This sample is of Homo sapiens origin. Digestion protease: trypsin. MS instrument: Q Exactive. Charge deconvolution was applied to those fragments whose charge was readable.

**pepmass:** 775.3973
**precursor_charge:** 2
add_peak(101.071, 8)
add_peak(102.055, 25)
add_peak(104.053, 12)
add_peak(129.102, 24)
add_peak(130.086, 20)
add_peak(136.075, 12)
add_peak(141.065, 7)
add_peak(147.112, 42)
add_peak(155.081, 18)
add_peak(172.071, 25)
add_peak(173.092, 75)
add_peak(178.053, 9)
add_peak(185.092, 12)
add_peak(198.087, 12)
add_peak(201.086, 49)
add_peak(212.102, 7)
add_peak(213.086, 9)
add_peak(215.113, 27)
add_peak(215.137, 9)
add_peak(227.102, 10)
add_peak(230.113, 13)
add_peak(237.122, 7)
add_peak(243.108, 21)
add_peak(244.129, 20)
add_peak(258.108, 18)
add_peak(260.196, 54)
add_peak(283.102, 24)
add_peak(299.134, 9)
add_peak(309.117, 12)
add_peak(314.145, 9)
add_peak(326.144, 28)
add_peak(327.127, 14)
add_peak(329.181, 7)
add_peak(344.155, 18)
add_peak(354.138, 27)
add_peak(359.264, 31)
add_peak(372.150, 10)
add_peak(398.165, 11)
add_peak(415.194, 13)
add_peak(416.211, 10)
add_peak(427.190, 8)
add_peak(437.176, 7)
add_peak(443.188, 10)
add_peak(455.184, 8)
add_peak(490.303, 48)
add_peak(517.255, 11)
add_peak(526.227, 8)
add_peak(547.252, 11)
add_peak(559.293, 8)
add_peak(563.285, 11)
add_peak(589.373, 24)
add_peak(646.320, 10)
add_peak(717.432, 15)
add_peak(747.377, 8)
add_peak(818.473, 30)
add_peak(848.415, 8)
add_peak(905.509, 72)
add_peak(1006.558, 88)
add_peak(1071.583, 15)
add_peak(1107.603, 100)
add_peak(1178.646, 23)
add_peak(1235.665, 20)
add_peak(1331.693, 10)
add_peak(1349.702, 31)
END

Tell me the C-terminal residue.
Lysine, symbol K.

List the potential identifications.
AEGGGATTSTQVMVIK (confidence 99%)

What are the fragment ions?
1107.603	y10
1006.558	y9
173.092	a2
905.509	y8
260.196	y2
201.086	b2
490.303	y4
147.112	y1
359.264	y3
1349.702	y14
818.473	y7
354.138	b5-H2O
172.071	GGG internal
102.055	immonium E
129.102	y1-H2O
589.373	y5
1178.646	y11
243.108	GGGA internal
1235.665	y12
130.086	y1-NH3
258.108	b3
344.155	a5
717.432	y6
230.113	a3
415.194	a6
104.053	immonium M
1331.693	y14-H2O
416.211	STQV internal
372.150	b5
443.188	b6
101.071	immonium Q
526.227	b7-H2O
329.181	TQV internal

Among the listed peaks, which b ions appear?
b2, b3, b5 and b6.

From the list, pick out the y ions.
y1, y2, y3, y4, y5, y6, y7, y8, y9, y10, y11, y12 and y14.